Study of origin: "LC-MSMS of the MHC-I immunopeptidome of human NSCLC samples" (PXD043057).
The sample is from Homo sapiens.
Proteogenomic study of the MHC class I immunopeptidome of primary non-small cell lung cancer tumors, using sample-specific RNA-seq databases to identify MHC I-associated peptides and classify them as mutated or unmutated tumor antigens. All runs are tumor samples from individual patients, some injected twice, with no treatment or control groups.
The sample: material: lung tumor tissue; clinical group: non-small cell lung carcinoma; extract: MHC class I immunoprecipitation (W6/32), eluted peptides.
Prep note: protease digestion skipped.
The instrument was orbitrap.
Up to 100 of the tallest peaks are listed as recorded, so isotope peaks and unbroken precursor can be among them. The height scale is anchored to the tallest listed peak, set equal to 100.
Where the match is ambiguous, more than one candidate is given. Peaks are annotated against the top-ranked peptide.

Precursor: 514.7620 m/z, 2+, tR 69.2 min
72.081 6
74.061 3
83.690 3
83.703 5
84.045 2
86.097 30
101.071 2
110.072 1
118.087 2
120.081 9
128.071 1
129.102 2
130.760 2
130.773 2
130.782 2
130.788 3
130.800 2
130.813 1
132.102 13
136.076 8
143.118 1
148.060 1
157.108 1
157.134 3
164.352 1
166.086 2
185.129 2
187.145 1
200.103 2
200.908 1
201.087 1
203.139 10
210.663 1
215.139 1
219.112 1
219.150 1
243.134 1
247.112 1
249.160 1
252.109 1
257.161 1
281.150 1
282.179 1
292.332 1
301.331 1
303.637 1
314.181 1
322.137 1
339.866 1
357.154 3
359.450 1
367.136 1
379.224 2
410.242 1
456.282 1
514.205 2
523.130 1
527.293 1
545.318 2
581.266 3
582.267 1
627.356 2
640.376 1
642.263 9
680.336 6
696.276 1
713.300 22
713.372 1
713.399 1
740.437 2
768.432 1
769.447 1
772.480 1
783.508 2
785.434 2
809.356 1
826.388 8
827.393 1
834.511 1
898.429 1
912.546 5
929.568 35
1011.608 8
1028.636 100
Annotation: y1 (132.102), y2 (203.139), b2 (252.109), b3 (367.136), b5 (642.263), b6 (713.300), b6^2 (357.154), b7 (826.388), y2-H2O (185.129), b6-NH3 (696.276), b7-NH3 (809.356), immonium Q-NH3 (84.045), immonium L/I (86.097), immonium Q (101.071), immonium H (110.072), immonium F (120.081), b7 isotope (827.393)
Top hit: NHDFQALAL
Confidence: 99%
Backbone bonds with an ion: 6 of 8; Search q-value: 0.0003; Measured neutral mass: 1027.509 Da